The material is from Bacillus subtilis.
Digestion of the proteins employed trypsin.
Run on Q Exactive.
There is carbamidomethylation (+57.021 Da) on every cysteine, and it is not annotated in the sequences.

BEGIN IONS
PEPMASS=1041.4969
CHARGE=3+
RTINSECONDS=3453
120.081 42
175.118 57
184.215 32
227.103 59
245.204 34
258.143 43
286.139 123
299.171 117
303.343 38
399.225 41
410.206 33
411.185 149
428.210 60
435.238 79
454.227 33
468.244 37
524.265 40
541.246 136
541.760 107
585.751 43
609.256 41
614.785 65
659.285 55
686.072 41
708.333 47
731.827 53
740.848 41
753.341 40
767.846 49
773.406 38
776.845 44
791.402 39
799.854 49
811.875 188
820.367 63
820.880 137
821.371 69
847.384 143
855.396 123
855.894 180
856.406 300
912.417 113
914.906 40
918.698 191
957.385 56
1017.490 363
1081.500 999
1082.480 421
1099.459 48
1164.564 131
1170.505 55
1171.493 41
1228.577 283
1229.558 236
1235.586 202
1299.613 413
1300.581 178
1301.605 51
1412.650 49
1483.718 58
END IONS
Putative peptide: QGIELPTVHM[Oxidation]CNTAAAIAFPEFSADM[Oxidation]IR (90%)
PTMs: oxidation on M10 and oxidation on M26; Elemental formula: C135H212N36O43S3; Precursor mass error: +0.6 ppm; Intensity explained: 57%; Cleavages seen: 11 of 27; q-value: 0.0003; Taxon: Bacillus subtilis; Measured neutral mass: 3121.469 Da
Matched peaks: 120.081 is imm F, 175.118 is y1, 227.103 is internal PE, 299.171 is b3, 410.206 is b4-H2O, 411.185 is b4-NH3, 428.210 is b4, 435.238 is y3, 524.265 is b5-NH3, 541.246 is y9²⁺, 614.785 is y10²⁺, 708.333 is y6, 791.402 is y7-CH4SO, 811.875 is b15-NH3²⁺, 820.367 is b15²⁺, 847.384 is b16-NH3²⁺, 855.396 is y7, 855.894 is b16²⁺, 912.417 is y17-NH3²⁺, 1017.490 is y9-CH4SO, 1081.500 is y9, 1164.564 is y10-CH4SO, 1228.577 is y10, 1299.613 is y11, 1412.650 is y25²⁺, 1483.718 is y13